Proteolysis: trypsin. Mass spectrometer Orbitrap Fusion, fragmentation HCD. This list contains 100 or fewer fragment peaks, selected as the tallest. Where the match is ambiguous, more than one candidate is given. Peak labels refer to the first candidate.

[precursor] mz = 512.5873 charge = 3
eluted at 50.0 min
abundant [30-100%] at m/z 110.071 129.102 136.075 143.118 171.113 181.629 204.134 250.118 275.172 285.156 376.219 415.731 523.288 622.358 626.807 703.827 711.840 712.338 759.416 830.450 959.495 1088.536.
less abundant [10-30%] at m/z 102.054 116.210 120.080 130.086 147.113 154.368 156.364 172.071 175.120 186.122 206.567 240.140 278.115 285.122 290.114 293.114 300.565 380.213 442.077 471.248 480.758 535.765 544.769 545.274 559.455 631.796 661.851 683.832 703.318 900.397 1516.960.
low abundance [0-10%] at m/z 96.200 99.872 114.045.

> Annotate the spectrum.
- y1+ +K, 147.113
- y2+ +G, 204.134
- y3+ +A, 275.172
- y4+ +T, 376.219
- y5+ +F, 523.288
- y6+ +V, 622.358
- y7+ +H, 759.416
- y7++, 380.213
- y8+ +A, 830.450
- y8++, 415.731
- y9+ +E, 959.495
- y10+ +E, 1088.536
- y10++, 544.769
- y13++ +GNY, 711.840
- b2+ +LG, 171.113
- b3+ +N, 285.156
- y1-H2O+, 129.102
- y1-NH3+, 130.086
- y2-H2O+, 186.122
- y9-H2O++, 471.248
- y10-H2O++, 535.765
- y13-NH3++, 703.318
- a2+, 143.118
- internal-GN, 172.071
- internal-NY-CO, 250.118
- internal-NY, 278.115
- internal-YE, 293.114
- Imm-E, 102.054
- Imm-H, 110.071
- Imm-F, 120.080
- Imm-Y, 136.075

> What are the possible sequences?
  LGNYEEAHVFTAGK 99%

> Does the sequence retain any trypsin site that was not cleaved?
None were missed.

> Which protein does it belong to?
Beta-galactosidase 5 (BGAL5, Q9MAJ7), residues 360 to 373; it is shared, with other genes numbering 3.

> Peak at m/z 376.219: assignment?
It is y4+ at m/z 376.219: the last 4 residues (TAGK), charge 1+.

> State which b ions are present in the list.
b2 and b3.